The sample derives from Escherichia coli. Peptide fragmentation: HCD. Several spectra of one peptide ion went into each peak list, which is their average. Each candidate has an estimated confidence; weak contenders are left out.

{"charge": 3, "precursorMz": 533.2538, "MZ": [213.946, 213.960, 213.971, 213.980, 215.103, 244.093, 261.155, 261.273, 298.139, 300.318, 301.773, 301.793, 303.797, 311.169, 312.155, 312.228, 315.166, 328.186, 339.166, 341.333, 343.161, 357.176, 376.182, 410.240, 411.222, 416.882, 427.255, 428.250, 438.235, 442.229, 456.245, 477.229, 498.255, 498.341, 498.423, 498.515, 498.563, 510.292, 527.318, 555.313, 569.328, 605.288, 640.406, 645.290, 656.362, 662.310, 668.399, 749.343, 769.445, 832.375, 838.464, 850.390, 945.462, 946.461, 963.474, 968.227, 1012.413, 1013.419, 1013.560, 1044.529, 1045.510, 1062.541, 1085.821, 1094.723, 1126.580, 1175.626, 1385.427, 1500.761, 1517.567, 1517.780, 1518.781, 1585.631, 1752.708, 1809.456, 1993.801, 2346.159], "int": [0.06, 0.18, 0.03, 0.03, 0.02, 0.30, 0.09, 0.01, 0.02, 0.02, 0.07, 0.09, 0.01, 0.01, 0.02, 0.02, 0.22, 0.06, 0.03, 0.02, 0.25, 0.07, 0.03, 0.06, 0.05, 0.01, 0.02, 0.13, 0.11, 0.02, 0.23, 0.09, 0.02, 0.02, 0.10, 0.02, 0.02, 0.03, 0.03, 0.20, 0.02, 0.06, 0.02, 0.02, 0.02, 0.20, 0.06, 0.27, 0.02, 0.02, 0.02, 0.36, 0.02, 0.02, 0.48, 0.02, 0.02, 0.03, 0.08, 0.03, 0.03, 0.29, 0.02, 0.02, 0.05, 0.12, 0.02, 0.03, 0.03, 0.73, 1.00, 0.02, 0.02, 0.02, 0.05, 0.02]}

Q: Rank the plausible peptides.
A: GADVLVLT(+79.97)SGQTDNK - 0.90; GADVLVLTS(+79.97)GQTDNK - 0.05
The fragments leave the site open.

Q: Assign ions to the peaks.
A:
244.093,b3
261.155,y2
312.228,int VLV
315.166,a4
328.186,int DVL
343.161,b4
376.182,y3
427.255,int DVLV
428.250,a5
438.235,b5-H2O
456.245,b5
477.229,y4
527.318,a6
555.313,b6
605.288,y5
640.406,a7
662.310,y6
668.399,b7
749.343,y7
832.375,y8-H3PO4
838.464,b9-H3PO4
945.462,y9-H3PO4
946.461,y9-H3PO4 isotope
1044.529,y10-H3PO4